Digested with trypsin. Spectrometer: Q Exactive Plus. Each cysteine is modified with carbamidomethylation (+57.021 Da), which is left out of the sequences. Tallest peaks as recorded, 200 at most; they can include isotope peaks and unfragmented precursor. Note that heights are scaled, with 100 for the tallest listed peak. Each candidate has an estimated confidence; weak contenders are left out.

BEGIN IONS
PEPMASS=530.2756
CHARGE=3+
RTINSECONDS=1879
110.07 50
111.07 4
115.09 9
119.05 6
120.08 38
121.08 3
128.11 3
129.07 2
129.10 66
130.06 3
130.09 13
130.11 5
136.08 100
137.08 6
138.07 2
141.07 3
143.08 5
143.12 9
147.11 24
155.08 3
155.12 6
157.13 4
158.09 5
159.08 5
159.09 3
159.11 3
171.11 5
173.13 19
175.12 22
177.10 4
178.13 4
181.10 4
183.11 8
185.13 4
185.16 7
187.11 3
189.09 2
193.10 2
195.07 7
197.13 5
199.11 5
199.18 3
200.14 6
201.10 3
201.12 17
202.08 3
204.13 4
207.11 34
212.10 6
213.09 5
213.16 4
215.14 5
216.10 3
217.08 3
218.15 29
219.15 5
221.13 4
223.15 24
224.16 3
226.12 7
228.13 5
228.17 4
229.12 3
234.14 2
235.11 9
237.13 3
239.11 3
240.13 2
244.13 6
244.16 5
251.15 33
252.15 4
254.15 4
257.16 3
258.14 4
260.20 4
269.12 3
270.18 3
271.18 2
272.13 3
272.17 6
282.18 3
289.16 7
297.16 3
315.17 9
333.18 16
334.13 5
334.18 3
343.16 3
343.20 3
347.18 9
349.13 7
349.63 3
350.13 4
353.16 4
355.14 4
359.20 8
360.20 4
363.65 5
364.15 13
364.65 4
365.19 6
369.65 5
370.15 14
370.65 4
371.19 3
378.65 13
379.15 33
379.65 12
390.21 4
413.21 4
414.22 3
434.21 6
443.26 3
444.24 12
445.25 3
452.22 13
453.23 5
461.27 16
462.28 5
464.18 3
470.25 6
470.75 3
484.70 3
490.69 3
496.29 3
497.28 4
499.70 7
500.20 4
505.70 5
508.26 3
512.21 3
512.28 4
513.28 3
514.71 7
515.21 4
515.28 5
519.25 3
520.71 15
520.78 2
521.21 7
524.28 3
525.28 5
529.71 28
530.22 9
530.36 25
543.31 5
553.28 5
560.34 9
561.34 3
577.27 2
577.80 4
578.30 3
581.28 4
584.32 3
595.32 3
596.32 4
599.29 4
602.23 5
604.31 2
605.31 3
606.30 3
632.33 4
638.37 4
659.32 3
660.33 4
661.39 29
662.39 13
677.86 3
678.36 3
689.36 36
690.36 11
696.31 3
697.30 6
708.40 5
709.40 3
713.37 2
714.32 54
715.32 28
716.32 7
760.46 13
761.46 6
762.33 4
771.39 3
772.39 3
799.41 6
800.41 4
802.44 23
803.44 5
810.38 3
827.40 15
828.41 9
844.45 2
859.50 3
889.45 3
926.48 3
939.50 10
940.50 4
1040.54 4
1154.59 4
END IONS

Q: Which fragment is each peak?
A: 110.07: H immonium, 111.07: H immonium 13C, 136.08: Y immonium, 137.08: Y immonium 13C, 158.09: y1-17, 175.12: y1, 207.11: a2, 235.11: b2, 297.16: int(SIN-18), 315.17: int(SIN), 353.16: int(NTH), 371.19: int(IEQ), 390.21: y3, 470.25: y8^2+, 470.75: y8^2+ 13C, 519.25: y4, 520.78: y9^2+, 577.80: y10^2+, 578.30: y10^2+ 13C, 632.33: y5, 677.86: y12^2+, 678.36: y12^2+ 13C, 689.36: y6, 690.36: y6 13C, 713.37: y13^2+, 802.44: y7, 803.44: y7 13C, 939.50: y8, 940.50: y8 13C, 1040.54: y9, 1154.59: y10

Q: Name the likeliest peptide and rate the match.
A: YASINTHIGIEQSR
Conf.: 99%
Probably co-isolated: HLNSFDIVTVKDAK (3+, m/z 529.62): 147.11: y1, 218.15: y2, 251.15: b2, 333.18: y3, 365.19: b3, 452.22: b4, 461.27: y4, 560.34: y5, 599.29: b5, 661.39: y6, 714.32: b6, 760.46: y7, 827.40: b7, 926.48: b8